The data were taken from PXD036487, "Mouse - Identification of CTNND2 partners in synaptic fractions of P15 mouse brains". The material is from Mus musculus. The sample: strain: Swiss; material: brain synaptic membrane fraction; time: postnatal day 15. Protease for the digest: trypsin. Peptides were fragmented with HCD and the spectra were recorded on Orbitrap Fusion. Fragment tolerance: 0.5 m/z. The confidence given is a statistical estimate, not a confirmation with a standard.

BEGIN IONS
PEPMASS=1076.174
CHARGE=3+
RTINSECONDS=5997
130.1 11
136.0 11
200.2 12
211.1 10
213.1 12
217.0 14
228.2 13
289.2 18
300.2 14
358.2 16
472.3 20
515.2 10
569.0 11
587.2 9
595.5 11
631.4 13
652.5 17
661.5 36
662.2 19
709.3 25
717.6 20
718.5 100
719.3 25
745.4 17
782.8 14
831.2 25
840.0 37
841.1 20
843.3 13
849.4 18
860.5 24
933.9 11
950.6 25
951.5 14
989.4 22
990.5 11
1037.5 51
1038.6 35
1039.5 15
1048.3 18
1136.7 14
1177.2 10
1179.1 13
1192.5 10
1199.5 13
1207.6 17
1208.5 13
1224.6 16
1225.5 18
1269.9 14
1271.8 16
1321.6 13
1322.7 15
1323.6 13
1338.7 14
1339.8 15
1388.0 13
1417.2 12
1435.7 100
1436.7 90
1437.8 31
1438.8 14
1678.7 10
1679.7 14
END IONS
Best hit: LMNRVMDESMNLEDIPDSVSTFANEVAAK, probability 0.98
PTMs: none
Calculated mass: 3225.4992 Da
Matched intensity: 58%
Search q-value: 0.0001
Protein match: A-kinase anchor protein SPHKAP (Sphkap, Q6NSW3)
Protein positions: 1002-1030
Taxon: Mus musculus
Measured neutral mass: 3225.500 Da
Order not shown by the fragments: L1-R4, V5-M6, S9-M10, L12-D14, D17-S18, F22-A23, N24-V26, A27-K29
Fragment matches: 130.1 (y1-NH3) | 200.2 (y2-H2O) | 217.0 (a2) | 289.2 (y3) | 515.2 (b4) | 569.0 (y11++) | 631.4 (y6) | 661.5 (b11++) | 718.5 (y14++) | 745.4 (b6) | 840.0 (b14++) | 843.3 (b7-NH3) | 849.4 (y8) | 860.5 (b7) | 950.6 (y9) | 951.5 (y9 isotope) | 989.4 (b8) | 990.5 (b8 isotope) | 1037.5 (y10) | 1038.6 (y10 isotope) | 1136.7 (y11) | 1207.6 (b10) | 1208.5 (b10 isotope) | 1321.6 (b11) | 1338.7 (y13) | 1435.7 (y14) | 1436.7 (y14 isotope) | 1678.7 (b14)